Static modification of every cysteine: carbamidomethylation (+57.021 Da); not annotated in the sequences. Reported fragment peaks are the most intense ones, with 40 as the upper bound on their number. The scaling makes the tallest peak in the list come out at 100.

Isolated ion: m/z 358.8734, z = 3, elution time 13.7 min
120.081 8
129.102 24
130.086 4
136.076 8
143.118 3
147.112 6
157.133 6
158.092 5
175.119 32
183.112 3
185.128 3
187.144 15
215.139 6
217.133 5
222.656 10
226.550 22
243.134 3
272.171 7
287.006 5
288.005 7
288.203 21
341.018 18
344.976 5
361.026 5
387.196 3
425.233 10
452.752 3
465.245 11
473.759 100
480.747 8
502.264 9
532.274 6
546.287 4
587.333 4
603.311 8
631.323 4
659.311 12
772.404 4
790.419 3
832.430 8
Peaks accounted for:
175.12 → y1
288.20 → y2
546.29 → y4
425.23 → y6 2+
473.76 → y7 2+
158.09 → y1-NH3
832.43 → y6-NH3
465.25 → y7-NH3 2+
215.14 → int. EL-CO
243.13 → int. EL
659.31 → int. PFREE
772.40 → int. PFREEL
120.08 → Imm-F
Interpretation: KPFREELR (secure)
Elemental formula: C48H79N15O13
Intensity explained: 52%
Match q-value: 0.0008
Order taken from the database: F3-R4

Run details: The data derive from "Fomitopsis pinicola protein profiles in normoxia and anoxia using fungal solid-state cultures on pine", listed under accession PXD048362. Origin (species): Fomitopsis pinicola. The digesting enzyme was trypsin. Data acquired on Orbitrap Exploris 480.